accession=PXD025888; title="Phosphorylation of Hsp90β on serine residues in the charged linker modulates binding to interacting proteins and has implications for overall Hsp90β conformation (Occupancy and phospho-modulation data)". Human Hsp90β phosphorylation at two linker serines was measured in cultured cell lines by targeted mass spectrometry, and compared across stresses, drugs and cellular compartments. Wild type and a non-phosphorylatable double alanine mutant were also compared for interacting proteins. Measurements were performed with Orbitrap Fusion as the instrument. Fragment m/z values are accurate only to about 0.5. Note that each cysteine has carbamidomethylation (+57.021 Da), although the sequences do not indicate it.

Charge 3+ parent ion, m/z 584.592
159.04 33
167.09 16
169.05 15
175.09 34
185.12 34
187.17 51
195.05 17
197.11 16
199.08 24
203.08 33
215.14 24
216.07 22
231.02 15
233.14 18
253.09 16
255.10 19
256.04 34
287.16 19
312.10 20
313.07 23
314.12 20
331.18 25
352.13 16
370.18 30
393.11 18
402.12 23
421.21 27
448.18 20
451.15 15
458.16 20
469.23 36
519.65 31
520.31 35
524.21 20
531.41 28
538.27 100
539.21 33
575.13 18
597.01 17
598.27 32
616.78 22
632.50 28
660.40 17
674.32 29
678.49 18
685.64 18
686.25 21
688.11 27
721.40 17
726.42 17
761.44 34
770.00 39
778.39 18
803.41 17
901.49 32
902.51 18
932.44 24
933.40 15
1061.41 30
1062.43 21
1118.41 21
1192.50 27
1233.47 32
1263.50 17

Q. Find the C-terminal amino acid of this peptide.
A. V (valine).

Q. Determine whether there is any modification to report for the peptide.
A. Yes. Present: a heavy SILAC label on K11.

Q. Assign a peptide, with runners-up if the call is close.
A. GTDSQAMEEEK(+8)PEGHV
Chance of being right: 99%

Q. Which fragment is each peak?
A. y(5) = 538.27; b(3)-18 = 256.04; y(5) isotope = 539.21; b(2) = 159.04; y(9) = 1061.41; y(6) = 674.32; y(9)^2 = 531.41; y(11)^2 = 632.50; y(10) = 1192.50; y(8) = 932.44; y(9) isotope = 1062.43; y(3) = 312.10; y(2) = 255.10; y(7) = 803.41; y(10)^2 = 597.01; y(11) = 1263.50; y(8) isotope = 933.40

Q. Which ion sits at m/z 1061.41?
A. Peak at m/z 1061.41, assigned y(9): the last 9 residues (EEEKPEGHV), charge 1+.

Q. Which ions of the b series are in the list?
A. b2.

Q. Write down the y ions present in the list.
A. y2, y3, y5, y6, y7, y8, y9, y10 and y11.

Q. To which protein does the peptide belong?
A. Peptidyl-prolyl cis-trans isomerase FKBP5 (FKBP5, Q13451), residues 442 to 457.